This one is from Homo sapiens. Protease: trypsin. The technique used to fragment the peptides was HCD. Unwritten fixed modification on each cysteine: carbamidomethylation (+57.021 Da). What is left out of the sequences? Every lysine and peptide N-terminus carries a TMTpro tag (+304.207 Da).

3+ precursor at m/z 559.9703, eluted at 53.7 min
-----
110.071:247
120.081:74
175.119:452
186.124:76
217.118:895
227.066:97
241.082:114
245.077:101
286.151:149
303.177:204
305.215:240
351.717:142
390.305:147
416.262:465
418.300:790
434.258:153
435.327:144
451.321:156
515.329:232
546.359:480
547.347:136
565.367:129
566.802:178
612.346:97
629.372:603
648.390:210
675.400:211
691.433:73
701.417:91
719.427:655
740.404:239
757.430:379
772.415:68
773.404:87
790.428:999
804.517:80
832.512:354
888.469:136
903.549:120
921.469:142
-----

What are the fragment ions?
175.12 y1+ | 303.18 y2+ | 416.26 y3+ | 515.33 y4+ | 629.37 y5+ | 757.43 y6+ | 888.47 y7+ | 418.30 b1+ | 546.36 b2+ | 675.40 b3+ | 790.43 b4+ | 921.47 b5+ | 286.15 y2-NH3+ | 612.35 y5-NH3+ | 740.40 y6-NH3+ | 772.42 b4-H2O+ | 773.40 b4-NH3+ | 390.31 a1+ | 227.07 int ED-H2O | 245.08 int ED | 305.22 cleaved tag

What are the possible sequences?
LQEDMQNVLQR
Assignment confidence: 0.99

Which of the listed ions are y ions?
y1, y2, y3, y4, y5, y6 and y7.

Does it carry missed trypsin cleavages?
None were missed.